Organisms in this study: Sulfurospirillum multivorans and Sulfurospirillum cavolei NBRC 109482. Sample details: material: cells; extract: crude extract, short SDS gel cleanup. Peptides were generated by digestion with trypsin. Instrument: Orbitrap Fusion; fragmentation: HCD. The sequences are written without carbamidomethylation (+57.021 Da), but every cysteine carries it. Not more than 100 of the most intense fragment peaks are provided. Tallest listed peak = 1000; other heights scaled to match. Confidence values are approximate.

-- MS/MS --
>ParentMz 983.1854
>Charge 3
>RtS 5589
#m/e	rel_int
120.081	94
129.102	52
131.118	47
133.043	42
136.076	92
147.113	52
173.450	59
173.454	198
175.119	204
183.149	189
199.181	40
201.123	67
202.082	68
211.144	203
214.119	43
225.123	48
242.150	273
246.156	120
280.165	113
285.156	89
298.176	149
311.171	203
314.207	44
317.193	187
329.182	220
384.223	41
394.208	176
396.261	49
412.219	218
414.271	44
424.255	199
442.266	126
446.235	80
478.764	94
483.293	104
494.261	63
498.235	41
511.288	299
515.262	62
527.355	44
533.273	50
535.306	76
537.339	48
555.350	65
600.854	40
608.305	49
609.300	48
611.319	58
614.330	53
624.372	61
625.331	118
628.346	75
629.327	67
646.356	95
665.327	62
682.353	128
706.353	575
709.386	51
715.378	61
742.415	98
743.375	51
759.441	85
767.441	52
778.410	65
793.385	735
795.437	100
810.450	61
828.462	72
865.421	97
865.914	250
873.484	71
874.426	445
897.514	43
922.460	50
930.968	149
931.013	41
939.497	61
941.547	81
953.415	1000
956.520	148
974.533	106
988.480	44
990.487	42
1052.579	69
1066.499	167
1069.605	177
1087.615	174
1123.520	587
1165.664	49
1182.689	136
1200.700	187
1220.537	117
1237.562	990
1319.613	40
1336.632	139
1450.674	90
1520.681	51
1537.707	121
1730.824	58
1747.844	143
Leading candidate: IQSILGNFTLLPLSNVNGLCSPYEAAR [0.99]
Modifications: only the fixed ones
Chemical formula: C131H211N35O40S
Monoisotopic mass: 2946.5273 Da
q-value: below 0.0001
From protein: Phenylalanine--tRNA ligase beta subunit (pheT, A0AA86DXI8)
Protein's organism: Sulfurospirillum multivorans
What each peak is: 953.415: y8, 1237.562: y11, 793.385: y7, 1123.520: y10, 706.353: y6, 874.426: y16++, 511.288: internal PLSNV, 242.150: b2, 865.914: y16-NH3++, 329.182: b3, 412.219: internal PLSN, 175.119: y1, 311.171: b3-H2O, 211.144: internal LP, 424.255: b4-H2O, 183.149: internal LP-CO, 1200.700: b11, 317.193: y3, 1069.605: b10-H2O, 1087.615: b10, 1066.499: y9, 930.968: y17++, 298.176: internal PLS, 956.520: b9-H2O, 1747.844: y16, 1336.632: y12, 1182.689: b11-H2O, 442.266: b4, 1537.707: y14, 246.156: y2, 625.331: internal PLSNVN, 1220.537: y11-NH3, 280.165: internal PLS-H2O, 974.533: b9, 865.421: y16-H2O++, 120.081: imm. F, 136.076: imm. Y, 1450.674: y13, 285.156: internal LGN, 446.235: y4, 873.484: b8, 202.082: internal SN, 201.123: internal SI, 555.350: b5, 1730.824: y16-NH3, 709.386: b7-NH3, 1520.681: y14-NH3, 922.460: y17-NH3++, 225.123: b2-NH3, 609.300: y5, 537.339: b5-H2O, 414.271: a4, 527.355: a5, 314.207: internal SIL, 214.119: internal NV, 133.043: imm. C(cam), 384.223: internal VNGL, 1319.613: y12-NH3